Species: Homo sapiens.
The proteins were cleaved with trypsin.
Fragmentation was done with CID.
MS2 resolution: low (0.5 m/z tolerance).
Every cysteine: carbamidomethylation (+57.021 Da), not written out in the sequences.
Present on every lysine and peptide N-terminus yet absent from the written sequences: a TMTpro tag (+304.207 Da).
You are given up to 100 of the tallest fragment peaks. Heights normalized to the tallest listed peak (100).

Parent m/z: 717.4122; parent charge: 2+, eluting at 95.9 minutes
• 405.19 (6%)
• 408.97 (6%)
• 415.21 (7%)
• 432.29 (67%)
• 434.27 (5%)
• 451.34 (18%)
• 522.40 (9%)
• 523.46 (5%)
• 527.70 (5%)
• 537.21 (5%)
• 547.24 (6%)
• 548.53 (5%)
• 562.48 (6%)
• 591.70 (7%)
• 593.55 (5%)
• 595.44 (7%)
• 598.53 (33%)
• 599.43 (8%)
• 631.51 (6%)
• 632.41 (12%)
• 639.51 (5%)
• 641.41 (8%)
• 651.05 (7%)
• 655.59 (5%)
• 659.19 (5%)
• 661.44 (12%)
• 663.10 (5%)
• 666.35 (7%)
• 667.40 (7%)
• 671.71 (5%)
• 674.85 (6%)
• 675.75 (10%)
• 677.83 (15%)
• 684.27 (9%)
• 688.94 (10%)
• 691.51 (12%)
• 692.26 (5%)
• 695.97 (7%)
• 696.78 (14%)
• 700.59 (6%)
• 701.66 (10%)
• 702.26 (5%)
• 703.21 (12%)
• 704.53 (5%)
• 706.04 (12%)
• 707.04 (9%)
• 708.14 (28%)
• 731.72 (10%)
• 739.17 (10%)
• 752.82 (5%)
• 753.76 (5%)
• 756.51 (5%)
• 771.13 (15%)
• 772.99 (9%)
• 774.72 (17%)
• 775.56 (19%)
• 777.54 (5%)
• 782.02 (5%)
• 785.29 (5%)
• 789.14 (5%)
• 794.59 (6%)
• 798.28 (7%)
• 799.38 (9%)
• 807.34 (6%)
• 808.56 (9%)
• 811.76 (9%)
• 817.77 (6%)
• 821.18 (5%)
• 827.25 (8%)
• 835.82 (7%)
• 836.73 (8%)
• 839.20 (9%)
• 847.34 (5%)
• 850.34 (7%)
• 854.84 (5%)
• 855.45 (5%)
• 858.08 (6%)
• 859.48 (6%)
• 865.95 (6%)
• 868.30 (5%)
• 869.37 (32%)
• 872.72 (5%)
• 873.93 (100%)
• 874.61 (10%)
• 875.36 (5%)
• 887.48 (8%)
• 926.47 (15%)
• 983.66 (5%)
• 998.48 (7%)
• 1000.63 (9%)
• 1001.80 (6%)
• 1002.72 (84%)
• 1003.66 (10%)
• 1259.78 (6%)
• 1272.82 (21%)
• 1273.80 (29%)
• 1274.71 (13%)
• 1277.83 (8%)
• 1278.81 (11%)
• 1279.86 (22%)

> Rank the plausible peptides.
EQVLLDWAR
Est. probability: 98%

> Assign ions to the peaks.
* 432.29 = y3
* 434.27 = b1
* 562.48 = b2
* 661.44 = b3
* 774.72 = b4
* 872.72 = y7
* 983.66 = y8-NH3
* 1000.63 = y8
* 1001.80 = y8+i
* 1002.72 = b6
* 1003.66 = b6+i
* 1259.78 = b8

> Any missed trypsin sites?
Zero.

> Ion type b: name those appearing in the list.
b1, b2, b3, b4, b6 and b8.

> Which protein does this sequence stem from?
Unhealthy ribosome biogenesis protein 2 homolog (URB2, Q14146), residues 41 to 49.

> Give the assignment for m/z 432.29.
m/z: 432.29 | Ion: y3 | Description: the last 3 residues (WAR), charge 1+